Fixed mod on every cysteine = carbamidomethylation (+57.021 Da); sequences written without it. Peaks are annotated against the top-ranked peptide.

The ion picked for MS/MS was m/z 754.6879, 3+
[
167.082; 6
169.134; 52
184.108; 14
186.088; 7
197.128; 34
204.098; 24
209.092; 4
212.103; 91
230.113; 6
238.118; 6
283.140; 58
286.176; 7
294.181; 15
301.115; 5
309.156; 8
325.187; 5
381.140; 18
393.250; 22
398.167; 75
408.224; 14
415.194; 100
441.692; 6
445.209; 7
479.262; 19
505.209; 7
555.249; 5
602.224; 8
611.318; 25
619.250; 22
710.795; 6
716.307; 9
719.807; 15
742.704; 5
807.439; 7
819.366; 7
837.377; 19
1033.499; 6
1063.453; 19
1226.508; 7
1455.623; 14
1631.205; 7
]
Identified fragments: y2 = 204.098 | y4 = 415.194 | y6 = 611.318 | y8 = 807.439 | b5 = 505.209 | b6 = 619.250 | b7 = 716.307 | b10 = 1063.453 | b11 = 1226.508 | b13 = 1455.623 | y2-H2O = 186.088 | y3-NH3 = 301.115 | y4-NH3 = 398.167 | b3-H2O = 283.140 | b6-CH4SO = 555.249 | b6-NH3 = 602.224 | b9-H2O++ = 441.692 | b13-NH3++ = 719.807 | internal-PV-CO = 169.134 | internal-NP-CO = 184.108 | internal-PV = 197.128 | internal-NP = 212.103 | internal-TQ = 230.113 | internal-PVP = 294.181 | internal-NPP = 309.156 | internal-QPV = 325.187 | internal-PVPV = 393.250 | internal-PVPN = 408.224 | internal-PPSY = 445.209 | internal-PVPNA = 479.262
Proposed sequence: DGKGM[Oxidation]NPPSYYTQPVPVPNAN
Posterior probability: 90%
PTMs: oxidation on M5
Molecular formula: C99H148N26O33S
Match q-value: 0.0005
Organism: Mus musculus
Measured neutral mass: 2261.042 Da

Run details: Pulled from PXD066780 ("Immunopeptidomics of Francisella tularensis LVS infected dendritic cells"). There was no protease digestion in this experiment. Spectrometer: Q Exactive.